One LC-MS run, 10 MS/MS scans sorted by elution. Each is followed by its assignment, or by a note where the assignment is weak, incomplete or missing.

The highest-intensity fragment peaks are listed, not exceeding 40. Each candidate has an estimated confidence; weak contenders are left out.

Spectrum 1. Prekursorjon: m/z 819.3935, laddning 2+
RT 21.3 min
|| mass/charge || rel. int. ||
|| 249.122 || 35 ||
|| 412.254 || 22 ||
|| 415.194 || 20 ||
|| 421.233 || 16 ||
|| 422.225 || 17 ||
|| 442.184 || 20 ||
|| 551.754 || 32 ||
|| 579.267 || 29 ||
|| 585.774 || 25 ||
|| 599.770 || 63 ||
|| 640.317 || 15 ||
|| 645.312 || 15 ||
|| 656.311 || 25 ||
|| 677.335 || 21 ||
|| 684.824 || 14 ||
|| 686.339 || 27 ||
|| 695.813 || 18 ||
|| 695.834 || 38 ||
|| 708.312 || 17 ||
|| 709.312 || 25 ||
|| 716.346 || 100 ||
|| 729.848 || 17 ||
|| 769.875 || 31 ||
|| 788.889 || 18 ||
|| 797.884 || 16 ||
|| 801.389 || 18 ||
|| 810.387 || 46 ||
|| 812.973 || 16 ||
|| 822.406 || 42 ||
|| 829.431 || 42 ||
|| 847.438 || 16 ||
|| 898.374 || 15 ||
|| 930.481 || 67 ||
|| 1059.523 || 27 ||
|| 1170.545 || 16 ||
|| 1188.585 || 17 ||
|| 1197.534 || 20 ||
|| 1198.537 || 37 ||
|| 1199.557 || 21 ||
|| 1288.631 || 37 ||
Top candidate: TFTTQETITNAET(-18.01)AK (0.15) / TFTTQETIT(-18.01)NAETAK (0.15) / TFTTQETITNAE(-18.01)TAK (0.10) / none of these (0.60)
Same sequence; the site is what is uncertain.
Precursor neutral mass: 1636.772 Da
Fragment matches (top candidate): 716.346 (y7) | 829.431 (y8 +I) | 930.481 (y9 +T) | 1059.523 (y10 +E) | 1288.631 (y12 +TQ) | 249.122 (b2 +TF) | 579.267 (b5 +TTQ) | 708.312 (b6 +E) | 1170.545 (y11-NH3) | 585.774 (y11-NH3++) | 686.339 (y13-H2O++) | 810.387 (parent-H2O++)

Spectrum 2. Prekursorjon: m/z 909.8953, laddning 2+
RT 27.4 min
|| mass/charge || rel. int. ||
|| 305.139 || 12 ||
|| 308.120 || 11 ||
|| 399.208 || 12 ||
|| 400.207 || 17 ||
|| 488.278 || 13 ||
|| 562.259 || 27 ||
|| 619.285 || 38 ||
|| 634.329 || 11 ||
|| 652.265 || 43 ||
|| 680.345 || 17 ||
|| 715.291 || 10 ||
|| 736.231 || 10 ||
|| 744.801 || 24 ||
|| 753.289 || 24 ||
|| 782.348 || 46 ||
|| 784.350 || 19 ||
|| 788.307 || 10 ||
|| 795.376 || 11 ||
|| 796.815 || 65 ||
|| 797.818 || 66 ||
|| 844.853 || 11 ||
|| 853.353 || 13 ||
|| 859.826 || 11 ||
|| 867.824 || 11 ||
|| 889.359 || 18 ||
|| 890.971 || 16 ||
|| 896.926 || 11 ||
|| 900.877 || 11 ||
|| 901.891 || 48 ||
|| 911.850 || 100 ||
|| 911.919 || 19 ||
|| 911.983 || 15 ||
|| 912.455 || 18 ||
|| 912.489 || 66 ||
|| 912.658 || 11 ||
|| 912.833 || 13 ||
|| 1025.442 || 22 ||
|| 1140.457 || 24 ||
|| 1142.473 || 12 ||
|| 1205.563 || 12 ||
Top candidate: LISW(+15.99)YDNEYGYSHR (0.75) / none of these (0.25)
Precursor neutral mass: 1817.776 Da
Fragment matches: 399.208 (y3 +SHR) | 562.259 (y4 +Y) | 619.285 (y5 +G) | 782.348 (y6 +Y) | 1025.442 (y8 +NE) | 1140.457 (y9 +D) | 652.265 (y10++ +Y) | 753.289 (y11++ +W(+15.99)) | 796.815 (y12++ +S) | 853.353 (y13++ +I) | 744.801 (y11-NH3++) | 788.307 (y12-NH3++) | 844.853 (y13-NH3++) | 900.877 (parent-H2O++) | 308.120 (internal-GYS)

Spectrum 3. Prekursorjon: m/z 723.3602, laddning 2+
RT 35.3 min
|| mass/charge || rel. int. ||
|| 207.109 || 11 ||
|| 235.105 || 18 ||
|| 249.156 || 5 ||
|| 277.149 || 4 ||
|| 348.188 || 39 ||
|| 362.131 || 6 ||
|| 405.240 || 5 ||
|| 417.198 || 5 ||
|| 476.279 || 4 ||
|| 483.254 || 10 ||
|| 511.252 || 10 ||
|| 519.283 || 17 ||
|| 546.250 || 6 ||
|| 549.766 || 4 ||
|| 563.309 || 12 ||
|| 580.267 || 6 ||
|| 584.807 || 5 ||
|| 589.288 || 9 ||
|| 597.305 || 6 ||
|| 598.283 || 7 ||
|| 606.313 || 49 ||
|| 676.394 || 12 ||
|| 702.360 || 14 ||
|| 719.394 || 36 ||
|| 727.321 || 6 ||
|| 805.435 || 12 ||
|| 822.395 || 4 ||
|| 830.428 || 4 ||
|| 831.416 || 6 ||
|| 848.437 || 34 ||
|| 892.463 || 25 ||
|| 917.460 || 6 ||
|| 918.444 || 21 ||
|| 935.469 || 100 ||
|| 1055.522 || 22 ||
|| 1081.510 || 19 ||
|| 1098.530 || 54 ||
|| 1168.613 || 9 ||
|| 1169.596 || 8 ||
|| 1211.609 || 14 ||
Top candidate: unidentified
Precursor neutral mass: 1444.706 Da

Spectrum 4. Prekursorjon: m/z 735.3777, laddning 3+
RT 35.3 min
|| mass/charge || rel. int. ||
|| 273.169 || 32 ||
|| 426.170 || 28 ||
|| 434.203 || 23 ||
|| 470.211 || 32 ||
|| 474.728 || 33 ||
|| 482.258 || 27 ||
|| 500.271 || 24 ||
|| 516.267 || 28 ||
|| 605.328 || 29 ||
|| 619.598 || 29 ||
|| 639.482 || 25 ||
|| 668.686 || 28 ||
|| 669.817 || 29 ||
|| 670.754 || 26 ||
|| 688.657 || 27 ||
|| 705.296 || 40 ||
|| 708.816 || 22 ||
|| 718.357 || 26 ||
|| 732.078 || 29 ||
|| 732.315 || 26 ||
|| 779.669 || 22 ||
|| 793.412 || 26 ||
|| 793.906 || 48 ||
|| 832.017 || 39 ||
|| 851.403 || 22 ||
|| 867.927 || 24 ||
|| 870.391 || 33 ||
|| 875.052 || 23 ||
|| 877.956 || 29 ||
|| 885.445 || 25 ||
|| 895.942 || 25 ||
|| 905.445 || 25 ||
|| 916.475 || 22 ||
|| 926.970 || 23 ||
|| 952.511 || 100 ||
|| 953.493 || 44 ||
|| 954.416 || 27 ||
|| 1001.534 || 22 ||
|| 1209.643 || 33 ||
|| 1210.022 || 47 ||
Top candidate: unassigned
Precursor neutral mass: 2203.111 Da

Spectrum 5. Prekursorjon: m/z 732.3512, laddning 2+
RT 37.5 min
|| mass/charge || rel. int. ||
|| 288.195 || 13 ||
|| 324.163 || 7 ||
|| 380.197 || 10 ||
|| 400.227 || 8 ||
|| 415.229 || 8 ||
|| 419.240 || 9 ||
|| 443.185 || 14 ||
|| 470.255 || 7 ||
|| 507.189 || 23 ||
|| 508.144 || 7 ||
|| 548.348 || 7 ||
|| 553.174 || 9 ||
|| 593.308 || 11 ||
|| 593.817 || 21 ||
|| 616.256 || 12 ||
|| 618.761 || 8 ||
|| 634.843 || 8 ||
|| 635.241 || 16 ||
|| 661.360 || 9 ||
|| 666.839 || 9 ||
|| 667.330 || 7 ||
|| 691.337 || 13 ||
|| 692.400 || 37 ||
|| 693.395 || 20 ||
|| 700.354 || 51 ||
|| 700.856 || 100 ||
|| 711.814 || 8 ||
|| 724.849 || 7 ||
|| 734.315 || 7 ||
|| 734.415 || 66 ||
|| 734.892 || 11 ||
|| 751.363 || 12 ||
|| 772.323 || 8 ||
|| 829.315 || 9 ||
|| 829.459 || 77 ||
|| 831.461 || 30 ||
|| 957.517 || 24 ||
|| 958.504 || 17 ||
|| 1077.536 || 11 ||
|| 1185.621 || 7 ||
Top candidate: MM(+15.99)DLQHGSLFLR (0.60) / M(+15.99)MDLQHGSLFLR (0.25) / none of these (0.15)
Same sequence; the site is what is uncertain.
Precursor neutral mass: 1462.688 Da
Fragment matches (top candidate): 288.195 (y2 +LR) | 548.348 (y4 +LF) | 692.400 (y6 +GS) | 829.459 (y7 +H) | 415.229 (y7++) | 957.517 (y8 +Q) | 1185.621 (y10 +DL) | 593.308 (y10++) | 666.839 (y11++ +M(+15.99)) | 507.189 (b4) | 635.241 (b5 +Q) | 829.315 (b7 +HG) | 470.255 (y8-H2O++) | 700.354 (parent-CH4SO++)

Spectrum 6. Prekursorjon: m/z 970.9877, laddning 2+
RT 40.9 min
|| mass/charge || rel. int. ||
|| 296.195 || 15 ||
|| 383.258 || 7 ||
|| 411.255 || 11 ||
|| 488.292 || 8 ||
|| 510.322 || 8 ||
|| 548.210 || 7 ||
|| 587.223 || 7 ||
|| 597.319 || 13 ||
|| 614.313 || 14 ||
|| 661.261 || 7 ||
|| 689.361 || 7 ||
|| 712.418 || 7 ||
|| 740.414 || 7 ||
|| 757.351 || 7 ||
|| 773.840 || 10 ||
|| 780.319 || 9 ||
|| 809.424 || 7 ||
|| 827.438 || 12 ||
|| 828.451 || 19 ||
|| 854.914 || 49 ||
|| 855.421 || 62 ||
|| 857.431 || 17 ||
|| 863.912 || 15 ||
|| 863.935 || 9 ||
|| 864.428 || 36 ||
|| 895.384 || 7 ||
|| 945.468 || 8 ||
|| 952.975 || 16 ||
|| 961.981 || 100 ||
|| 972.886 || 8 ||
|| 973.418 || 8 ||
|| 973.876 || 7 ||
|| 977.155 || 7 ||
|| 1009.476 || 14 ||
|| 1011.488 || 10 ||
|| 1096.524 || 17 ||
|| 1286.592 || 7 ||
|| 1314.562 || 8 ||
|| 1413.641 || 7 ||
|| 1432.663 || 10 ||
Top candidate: no peptide assigned
Precursor neutral mass: 1939.961 Da

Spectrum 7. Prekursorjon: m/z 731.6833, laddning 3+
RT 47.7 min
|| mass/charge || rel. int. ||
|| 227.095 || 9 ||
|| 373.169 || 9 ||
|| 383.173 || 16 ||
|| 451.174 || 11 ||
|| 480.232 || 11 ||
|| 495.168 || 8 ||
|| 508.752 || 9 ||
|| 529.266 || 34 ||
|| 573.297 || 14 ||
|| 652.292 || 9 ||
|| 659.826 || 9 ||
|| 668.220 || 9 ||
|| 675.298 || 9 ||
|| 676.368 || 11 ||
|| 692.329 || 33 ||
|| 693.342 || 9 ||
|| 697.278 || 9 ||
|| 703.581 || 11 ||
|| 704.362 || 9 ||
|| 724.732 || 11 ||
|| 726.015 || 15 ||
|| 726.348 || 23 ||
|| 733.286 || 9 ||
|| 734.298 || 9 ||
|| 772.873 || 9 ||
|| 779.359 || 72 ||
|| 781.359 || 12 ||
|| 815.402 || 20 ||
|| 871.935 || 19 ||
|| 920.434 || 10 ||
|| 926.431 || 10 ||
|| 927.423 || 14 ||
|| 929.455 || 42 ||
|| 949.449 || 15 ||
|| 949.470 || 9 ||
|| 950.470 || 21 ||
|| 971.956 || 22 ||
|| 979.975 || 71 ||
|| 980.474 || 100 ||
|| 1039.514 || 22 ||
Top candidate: AYTDLSRPYSLFSYNT(-18.01)QGK (0.85) / none of these (0.15)
Intensity explained: 63% | Precursor neutral mass: 2192.028 Da
Fragment matches: 529.266 (y5) | 692.329 (y6 +Y) | 779.359 (y7 +S) | 926.431 (y8 +F) | 1039.514 (y9 +L) | 815.402 (y14++) | 871.935 (y15++ +L) | 929.455 (y16++ +D) | 979.975 (y17++ +T) | 451.174 (b4) | 675.298 (y6-NH3) | 920.434 (y16-H2O++) | 726.015 (parent-NH3+++) | 726.348 (parent-NH3+++ isotope) | 980.474 (y17++ isotope)

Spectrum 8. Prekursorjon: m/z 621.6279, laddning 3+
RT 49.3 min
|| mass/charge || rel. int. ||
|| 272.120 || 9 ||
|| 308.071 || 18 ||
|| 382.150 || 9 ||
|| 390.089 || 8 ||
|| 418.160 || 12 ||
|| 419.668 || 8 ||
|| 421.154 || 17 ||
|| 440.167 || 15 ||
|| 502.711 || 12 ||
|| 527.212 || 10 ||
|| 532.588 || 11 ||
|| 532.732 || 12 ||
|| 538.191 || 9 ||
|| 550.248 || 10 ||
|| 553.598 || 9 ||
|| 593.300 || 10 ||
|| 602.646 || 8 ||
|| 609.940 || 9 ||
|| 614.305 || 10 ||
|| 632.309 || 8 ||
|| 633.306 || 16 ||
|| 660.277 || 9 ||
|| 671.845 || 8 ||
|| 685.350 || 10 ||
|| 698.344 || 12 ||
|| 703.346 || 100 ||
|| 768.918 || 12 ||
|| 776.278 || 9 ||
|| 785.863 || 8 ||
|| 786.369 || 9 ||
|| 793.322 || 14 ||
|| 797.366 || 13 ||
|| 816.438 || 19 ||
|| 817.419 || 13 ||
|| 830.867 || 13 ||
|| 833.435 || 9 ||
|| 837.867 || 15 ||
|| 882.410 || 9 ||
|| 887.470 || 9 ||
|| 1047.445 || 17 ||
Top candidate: AVC(+57.02)M(+15.99)LSNT(-18.01)TAIAEAWAR (0.15) / AVC(+57.02)M(+15.99)LSNTT(-18.01)AIAEAWAR (0.15) / none of these (0.70)
Same sequence; the site is what is uncertain.
Precursor neutral mass: 1861.862 Da
Fragment matches (top candidate): 632.309 (y5) | 703.346 (y6 +A) | 816.438 (y7 +I) | 887.470 (y8 +A) | 593.300 (y11++ +NT(-18.01)T) | 1047.445 (b10) | 614.305 (y5-H2O) | 660.277 (b6-H2O) | 272.120 (internal-AEA) | 421.154 (internal-C(+57.02)M(+15.99)L)

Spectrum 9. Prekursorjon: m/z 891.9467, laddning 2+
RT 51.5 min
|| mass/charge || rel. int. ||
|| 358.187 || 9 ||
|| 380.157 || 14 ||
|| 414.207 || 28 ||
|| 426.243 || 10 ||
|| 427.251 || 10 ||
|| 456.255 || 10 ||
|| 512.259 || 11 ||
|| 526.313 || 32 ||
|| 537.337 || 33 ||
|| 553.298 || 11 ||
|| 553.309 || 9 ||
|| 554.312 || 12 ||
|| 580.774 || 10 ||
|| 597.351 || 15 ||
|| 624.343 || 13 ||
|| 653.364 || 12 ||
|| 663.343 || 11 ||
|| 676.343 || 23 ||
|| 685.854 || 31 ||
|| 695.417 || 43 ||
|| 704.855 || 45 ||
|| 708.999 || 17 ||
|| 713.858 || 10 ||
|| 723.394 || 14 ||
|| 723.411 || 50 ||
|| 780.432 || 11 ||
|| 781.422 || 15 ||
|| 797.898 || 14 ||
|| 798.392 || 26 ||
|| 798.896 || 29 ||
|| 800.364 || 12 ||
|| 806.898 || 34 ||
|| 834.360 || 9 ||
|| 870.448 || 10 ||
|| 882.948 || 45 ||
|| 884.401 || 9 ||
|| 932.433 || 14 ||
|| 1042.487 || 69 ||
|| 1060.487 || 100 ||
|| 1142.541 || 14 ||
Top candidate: AVWGPLVGAVDQGTSST(-18.01)R (0.10) / AVWGPLVGAVDQGT(-18.01)SSTR (0.10) / AVWGPLVGAVDQGTSS(-18.01)TR (0.05) / AVWGPLVGAVDQGTS(-18.01)STR (0.05) / none of these (0.70)
Same sequence; the site is what is uncertain.
Precursor neutral mass: 1781.879 Da
Fragment matches (top candidate): 932.433 (y9) | 1060.487 (y11 +GA) | 713.858 (y15++) | 806.898 (y16++ +W) | 414.207 (b4) | 624.343 (b6 +PL) | 723.411 (b7 +V) | 780.432 (b8 +G) | 1042.487 (y11-H2O) | 1142.541 (y12-NH3) | 676.343 (y14-H2O++) | 704.855 (y15-H2O++) | 797.898 (y16-H2O++) | 798.392 (y16-NH3++) | 695.417 (a7) | 882.948 (parent-H2O++) | 537.337 (internal-PLVGAV) | 798.896 (y16-NH3++ isotope)

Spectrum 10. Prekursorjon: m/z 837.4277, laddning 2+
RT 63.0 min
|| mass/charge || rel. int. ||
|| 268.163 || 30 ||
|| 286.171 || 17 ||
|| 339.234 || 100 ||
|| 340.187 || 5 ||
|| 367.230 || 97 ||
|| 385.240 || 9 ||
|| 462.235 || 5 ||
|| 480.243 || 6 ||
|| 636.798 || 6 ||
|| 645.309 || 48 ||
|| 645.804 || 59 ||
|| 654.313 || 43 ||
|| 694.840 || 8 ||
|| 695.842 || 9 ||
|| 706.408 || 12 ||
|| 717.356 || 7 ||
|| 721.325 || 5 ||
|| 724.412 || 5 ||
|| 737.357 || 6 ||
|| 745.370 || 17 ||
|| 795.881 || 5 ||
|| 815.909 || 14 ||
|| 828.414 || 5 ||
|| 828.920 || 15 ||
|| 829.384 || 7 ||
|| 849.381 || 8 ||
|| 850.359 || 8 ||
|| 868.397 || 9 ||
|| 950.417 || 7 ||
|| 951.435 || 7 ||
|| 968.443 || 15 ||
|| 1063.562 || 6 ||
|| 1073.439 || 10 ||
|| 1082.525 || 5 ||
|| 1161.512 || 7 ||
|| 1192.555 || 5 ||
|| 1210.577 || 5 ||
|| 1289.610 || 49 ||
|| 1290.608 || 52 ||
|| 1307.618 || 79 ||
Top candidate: unassigned
Precursor neutral mass: 1672.841 Da

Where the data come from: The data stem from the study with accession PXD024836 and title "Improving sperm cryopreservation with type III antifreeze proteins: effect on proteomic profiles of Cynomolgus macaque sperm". Experimental condition: organism: Macaca fascicularis; material: sperm. Digest: trypsin. Instrument of acquisition: timsTOF Pro.